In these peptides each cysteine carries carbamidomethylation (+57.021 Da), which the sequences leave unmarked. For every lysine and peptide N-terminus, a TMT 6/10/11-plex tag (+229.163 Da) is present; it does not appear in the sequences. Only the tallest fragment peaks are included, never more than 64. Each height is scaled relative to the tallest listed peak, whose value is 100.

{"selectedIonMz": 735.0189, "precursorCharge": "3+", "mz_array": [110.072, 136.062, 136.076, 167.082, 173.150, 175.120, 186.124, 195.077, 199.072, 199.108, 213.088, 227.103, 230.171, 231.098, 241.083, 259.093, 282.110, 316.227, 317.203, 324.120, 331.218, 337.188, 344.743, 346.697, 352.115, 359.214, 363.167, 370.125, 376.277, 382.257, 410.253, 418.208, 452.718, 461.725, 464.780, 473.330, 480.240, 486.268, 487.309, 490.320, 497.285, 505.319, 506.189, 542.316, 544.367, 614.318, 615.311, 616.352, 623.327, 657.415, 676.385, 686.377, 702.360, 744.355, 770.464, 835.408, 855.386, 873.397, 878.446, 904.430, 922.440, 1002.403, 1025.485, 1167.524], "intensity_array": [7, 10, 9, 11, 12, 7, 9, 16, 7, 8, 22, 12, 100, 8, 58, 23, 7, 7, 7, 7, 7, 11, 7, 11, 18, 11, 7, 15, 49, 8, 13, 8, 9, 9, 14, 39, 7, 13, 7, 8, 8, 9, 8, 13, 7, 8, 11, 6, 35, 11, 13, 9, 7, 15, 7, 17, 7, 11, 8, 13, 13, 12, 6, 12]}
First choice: no confident match
Observed mass: 2202.035 Da

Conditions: Organism of origin: Mus musculus. The sample: strain: C57BL/6J; material: pancreatic islets.